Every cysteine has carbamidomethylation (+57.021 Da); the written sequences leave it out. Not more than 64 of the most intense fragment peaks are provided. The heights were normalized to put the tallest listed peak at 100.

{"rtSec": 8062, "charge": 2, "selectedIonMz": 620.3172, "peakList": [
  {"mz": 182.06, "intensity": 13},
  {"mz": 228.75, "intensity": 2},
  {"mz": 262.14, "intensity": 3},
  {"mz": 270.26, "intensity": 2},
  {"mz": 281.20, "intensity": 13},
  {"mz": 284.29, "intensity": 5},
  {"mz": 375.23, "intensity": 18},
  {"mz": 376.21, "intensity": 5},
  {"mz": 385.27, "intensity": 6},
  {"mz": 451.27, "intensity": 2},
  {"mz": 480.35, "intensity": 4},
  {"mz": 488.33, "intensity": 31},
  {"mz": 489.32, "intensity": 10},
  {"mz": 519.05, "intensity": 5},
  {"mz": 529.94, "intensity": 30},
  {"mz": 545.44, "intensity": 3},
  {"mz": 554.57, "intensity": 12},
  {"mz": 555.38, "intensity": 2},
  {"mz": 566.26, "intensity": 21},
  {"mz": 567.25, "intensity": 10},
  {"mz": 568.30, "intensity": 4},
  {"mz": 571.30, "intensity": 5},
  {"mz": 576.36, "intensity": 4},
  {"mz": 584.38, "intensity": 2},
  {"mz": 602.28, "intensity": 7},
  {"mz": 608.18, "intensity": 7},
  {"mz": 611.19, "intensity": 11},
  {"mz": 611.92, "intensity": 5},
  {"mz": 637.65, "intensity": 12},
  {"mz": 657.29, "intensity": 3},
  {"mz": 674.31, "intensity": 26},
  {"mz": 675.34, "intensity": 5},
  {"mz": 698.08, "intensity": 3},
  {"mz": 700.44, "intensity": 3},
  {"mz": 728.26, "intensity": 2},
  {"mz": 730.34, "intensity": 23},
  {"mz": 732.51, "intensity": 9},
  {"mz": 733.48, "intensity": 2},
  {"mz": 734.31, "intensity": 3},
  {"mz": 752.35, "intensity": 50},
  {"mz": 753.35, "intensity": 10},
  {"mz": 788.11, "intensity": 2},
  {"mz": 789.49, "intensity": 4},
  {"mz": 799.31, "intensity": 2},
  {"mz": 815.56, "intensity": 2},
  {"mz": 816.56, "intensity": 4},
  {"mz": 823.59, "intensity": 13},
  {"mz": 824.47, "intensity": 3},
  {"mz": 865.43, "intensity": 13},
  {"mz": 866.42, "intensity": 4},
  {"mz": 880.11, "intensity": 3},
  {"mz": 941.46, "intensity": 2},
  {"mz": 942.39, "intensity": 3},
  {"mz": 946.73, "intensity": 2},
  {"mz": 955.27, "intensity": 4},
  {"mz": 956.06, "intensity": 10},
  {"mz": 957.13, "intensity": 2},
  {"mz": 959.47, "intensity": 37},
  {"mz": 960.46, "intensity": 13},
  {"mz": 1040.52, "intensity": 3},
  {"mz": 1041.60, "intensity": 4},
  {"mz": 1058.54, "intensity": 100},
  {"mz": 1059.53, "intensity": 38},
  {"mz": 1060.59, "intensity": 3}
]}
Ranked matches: {"NFLIGEDGLVY": "99%"}
Precursor mass error: +1.2 ppm; Bonds covered: 8 of 10; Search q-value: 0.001; Source protein: Peptidoglycan recognition protein 1 (PGLYRP1, O75594); Protein positions: 96-106; Organism: Homo sapiens; Observed mass: 1238.620 Da; Order not shown by the fragments: N1-F2, G8-L9
Assignments:
1058.54: b10
752.35: y7
1059.53: b10 iso1
959.47: b9
488.33: b4
674.31: b6
566.26: y5
375.23: b3
865.43: y8
182.06: y1
281.20: y2
611.19: precursor-H2O++
753.35: y7 iso1
567.25: y5 iso1
489.32: b4 iso1
675.34: b6 iso1
789.49: b7
866.42: y8 iso1
1041.60: b10-NH3
657.29: b6-NH3
545.44: b5
1040.52: b10-H2O
262.14: b2
942.39: b9-NH3
734.31: y7-H2O
451.27: y4
941.46: b9-H2O

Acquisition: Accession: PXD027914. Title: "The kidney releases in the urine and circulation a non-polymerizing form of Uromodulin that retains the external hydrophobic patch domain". The sample derives from Homo sapiens. Protease: chymotrypsin. Fragmentation | CID. MS2 resolution: low (0.5 m/z tolerance).